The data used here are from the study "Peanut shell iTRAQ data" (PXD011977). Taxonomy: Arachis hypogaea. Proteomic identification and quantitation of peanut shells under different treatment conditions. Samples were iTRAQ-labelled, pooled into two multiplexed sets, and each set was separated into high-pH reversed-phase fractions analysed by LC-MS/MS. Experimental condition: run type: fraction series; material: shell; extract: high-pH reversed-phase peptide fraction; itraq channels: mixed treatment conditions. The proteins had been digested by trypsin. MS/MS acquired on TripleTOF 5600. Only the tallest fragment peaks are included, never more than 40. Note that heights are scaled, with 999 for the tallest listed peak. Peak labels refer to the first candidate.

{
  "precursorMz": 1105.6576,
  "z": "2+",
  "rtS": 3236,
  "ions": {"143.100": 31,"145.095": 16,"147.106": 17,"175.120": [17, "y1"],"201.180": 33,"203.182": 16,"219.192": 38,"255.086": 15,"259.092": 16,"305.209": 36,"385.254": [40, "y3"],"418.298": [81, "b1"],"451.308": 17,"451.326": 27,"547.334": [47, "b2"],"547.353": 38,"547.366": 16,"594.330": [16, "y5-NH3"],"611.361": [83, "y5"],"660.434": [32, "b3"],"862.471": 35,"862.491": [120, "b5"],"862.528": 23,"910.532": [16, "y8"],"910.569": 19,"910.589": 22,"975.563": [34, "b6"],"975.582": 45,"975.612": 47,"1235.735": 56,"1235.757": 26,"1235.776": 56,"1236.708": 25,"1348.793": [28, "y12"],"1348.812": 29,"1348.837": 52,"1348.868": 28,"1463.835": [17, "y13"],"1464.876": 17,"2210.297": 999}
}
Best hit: (itraq8)-LELSDIPVESLVPEPLR
Estimated probability: 99%
Molecular formula: C93[13C]7H168N23[15N]O31 | Share of listed intensity explained: 23% | Stretches of unproven order: P7-E9, S10-V12, P13-E14, P15-L16